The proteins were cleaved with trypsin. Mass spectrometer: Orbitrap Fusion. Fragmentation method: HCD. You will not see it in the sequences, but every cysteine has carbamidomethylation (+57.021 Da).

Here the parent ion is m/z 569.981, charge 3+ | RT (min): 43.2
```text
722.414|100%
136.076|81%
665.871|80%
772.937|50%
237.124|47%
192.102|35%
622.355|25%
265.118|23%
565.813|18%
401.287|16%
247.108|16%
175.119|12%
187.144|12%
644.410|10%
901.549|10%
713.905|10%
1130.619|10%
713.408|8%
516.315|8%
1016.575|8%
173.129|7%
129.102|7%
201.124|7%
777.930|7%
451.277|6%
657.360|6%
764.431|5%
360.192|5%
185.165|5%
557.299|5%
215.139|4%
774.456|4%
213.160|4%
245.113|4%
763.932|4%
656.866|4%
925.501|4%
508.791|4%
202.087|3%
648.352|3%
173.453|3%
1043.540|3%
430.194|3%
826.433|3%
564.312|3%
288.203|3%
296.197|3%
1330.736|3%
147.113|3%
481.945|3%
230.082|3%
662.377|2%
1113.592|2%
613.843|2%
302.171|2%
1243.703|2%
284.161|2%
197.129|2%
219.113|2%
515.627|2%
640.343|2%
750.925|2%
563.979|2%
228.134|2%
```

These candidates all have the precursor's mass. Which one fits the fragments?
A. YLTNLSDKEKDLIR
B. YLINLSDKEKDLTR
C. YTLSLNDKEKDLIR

C
Matched b and y ions by option: 12 for A, 2 for B and 18 for C.

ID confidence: secure
Identified fragments:
| m/z | ion |
|---|---|
| 136.076 | Y immonium |
| 173.129 | internal LS-CO |
| 175.119 | y1 |
| 187.144 | internal TL-CO |
| 197.129 | internal TL-H2O |
| 201.124 | internal LS |
| 215.139 | internal TL |
| 228.134 | internal LN |
| 237.124 | a2 |
| 247.108 | b2-H2O |
| 265.118 | b2 |
| 284.161 | internal TLS-H2O |
| 288.203 | y2 |
| 302.171 | internal TLS |
| 360.192 | b3-H2O |
| 401.287 | y3 |
| 430.194 | internal SLND |
| 451.277 | y7++ |
| 481.945 | y12+++ |
| 508.791 | y8++ |
| 515.627 | y13+++ |
| 516.315 | y4 |
| 557.299 | y9-NH3++ |
| 563.979 | precursor-H2O+++ |
| 564.312 | precursor-NH3+++ |
| 565.813 | y9++ |
| 613.843 | y10-NH3++ |
| 622.355 | y10++ |
| 644.410 | y5 |
| 656.866 | y11-H2O++ |
| 657.360 | y11-NH3++ |
| 665.871 | y11++ |
| 713.408 | y12-H2O++ |
| 713.905 | y12-NH3++ |
| 722.414 | y12++ |
| 763.932 | y13-H2O++ |
| 764.431 | y13-NH3++ |
| 772.937 | y13++ |
| 901.549 | y7 |
| 1016.575 | y8 |
| 1113.592 | y9-NH3 |
| 1130.619 | y9 |
| 1243.703 | y10 |
| 1330.736 | y11 |